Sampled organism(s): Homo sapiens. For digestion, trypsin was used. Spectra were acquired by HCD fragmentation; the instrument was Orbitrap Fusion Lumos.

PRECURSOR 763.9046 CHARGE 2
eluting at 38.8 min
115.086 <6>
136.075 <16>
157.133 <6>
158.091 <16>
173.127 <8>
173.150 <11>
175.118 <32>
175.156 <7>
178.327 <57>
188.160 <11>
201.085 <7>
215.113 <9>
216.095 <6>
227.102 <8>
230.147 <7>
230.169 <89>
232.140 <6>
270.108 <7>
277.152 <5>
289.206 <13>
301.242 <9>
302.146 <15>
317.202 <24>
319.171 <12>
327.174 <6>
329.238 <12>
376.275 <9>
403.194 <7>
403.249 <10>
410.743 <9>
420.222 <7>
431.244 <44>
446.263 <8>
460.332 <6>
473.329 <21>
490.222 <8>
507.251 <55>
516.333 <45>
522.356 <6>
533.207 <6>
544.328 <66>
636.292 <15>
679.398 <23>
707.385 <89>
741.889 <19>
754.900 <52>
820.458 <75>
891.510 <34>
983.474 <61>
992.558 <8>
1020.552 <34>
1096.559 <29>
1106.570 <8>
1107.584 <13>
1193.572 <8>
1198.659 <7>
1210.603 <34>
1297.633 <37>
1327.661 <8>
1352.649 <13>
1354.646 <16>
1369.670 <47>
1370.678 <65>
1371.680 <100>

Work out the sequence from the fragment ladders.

Precursor neutral mass is 1525.795 Da (m/z 763.9046, charge state 2+).

y series, C-terminal end first, starting from the mass of water plus a proton (19.018):
y1 175.118: +156.100 = R
y2 232.140: +57.022 = G
y3 319.171: +87.031 = S
y4 420.222: +101.051 = T
y5 507.251: +87.029 = S
y6 636.292: +129.041 = E
y(n) 983.474: +347.182 = a gap, left open
y(n) 1096.559: +113.085 = L/I
y(n) 1210.603: +114.044 = N
Interval from the last y ion to the full peptide (MH+): 316.20 = S with the terminal +229.16

b ladder (N-terminus first), start = proton (1.007):
b1 317.202: +316.195 = S with the terminal +229.16
b2 431.244: +114.042 = N
b3 544.328: +113.084 = L/I
b4 707.385: +163.057 = Y
b6 891.510: +184.125 = a gap that may be A + L/I (this step gives no order)
b7 1020.552: +129.042 = E
b8 1107.584: +87.032 = S

What the steps support is (tmt)-SNLY(184.125 Da)ESTSGR; they leave the rest open. L stands for leucine or isoleucine, which have the same mass.

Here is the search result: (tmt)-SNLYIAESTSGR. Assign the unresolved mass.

- IA: calculated 184.121, observed 184.125
The peptide's calculated mass is 1525.794 Da.

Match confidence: almost certain, 99%
Peak assignments: 136.08 -> Y immonium; 158.09 -> y1-NH3; 175.12 -> y1; 201.09 -> int. AE; 215.11 -> y2-NH3; 230.17 -> cleaved tag; 232.14 -> y2; 277.15 -> int. LY; 289.21 -> a1; 302.15 -> y3-NH3; 317.20 -> b1; 319.17 -> y3; 403.19 -> y4-NH3; 403.25 -> a2; 420.22 -> y4; 431.24 -> b2; 490.22 -> y5-NH3; 507.25 -> y5; 516.33 -> a3; 544.33 -> b3; 636.29 -> y6; 679.40 -> a4; 707.39 -> b4; 754.90 -> precursor-H2O 2+; 891.51 -> b6; 983.47 -> y9; 992.56 -> a7; 1020.55 -> b7; 1096.56 -> y10; 1107.58 -> b8; 1193.57 -> y11-NH3; 1210.60 -> y11